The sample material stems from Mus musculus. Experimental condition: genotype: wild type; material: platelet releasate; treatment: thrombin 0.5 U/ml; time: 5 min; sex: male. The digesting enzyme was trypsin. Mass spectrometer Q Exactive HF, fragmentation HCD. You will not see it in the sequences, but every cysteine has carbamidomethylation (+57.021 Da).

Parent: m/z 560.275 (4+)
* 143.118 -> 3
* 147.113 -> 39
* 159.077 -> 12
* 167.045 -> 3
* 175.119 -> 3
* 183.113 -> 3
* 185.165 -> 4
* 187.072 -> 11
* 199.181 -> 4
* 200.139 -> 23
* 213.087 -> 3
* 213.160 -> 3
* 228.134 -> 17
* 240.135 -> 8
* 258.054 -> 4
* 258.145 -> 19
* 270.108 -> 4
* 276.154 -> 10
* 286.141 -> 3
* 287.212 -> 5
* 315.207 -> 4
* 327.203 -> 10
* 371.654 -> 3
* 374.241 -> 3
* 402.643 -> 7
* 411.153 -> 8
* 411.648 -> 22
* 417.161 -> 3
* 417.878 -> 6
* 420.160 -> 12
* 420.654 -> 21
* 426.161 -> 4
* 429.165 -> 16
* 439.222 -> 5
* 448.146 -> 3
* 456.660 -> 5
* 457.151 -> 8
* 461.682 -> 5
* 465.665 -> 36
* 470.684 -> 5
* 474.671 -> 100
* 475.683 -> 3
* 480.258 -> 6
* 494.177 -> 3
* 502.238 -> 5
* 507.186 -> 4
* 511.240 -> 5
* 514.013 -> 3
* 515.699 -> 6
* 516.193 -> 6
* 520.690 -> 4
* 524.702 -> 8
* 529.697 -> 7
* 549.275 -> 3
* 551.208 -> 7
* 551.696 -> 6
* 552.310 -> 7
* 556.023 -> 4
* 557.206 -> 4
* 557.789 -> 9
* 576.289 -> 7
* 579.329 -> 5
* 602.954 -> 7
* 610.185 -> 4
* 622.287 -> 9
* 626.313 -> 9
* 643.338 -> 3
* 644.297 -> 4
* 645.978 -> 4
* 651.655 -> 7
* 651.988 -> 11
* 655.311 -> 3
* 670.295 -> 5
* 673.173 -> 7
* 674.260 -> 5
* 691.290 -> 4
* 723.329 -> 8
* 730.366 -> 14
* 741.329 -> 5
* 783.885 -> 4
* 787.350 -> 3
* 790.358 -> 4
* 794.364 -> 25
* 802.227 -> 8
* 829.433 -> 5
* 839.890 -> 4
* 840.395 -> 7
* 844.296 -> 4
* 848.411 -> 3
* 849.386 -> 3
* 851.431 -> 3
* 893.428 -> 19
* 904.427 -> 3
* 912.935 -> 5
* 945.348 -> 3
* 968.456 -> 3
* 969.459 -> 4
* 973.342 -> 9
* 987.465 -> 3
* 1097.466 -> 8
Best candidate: DAVKEEDSLHWQ(+0.98)RPGDVQK, 75%; DAVKEEDSLHWQRPGDVQ(+0.98)K, 20%
Same sequence; the site is what is uncertain.
Protein: Pregnancy zone protein (Pzp, Q61838); Protein positions: 1185-1203; Neutral mass: 2237.071 Da
Ions assigned, taking the likeliest candidate: 147.11 -> y1, 374.24 -> y3, 643.34 -> y6, 557.79 -> y9^2+, 626.31 -> y10^2+, 417.88 -> y10^3+, 783.89 -> y13^2+, 848.41 -> y14^2+, 912.94 -> y15^2+, 651.66 -> y16^3+, 187.07 -> b2, 286.14 -> b3, 787.35 -> b7, 987.47 -> b9, 622.29 -> b16^3+, 655.31 -> b17^3+, 549.28 -> y9-NH3^2+, 839.89 -> y14-NH3^2+, 904.43 -> y15-NH3^2+, 968.46 -> y16-NH3^2+, 969.46 -> b9-H2O, 159.08 -> a2, 258.15 -> a3, 556.02 -> prec-NH3^4+, 270.11 -> int. PGD, 651.99 -> y16^3+ isotope, 840.40 -> y14-NH3^2+ isotope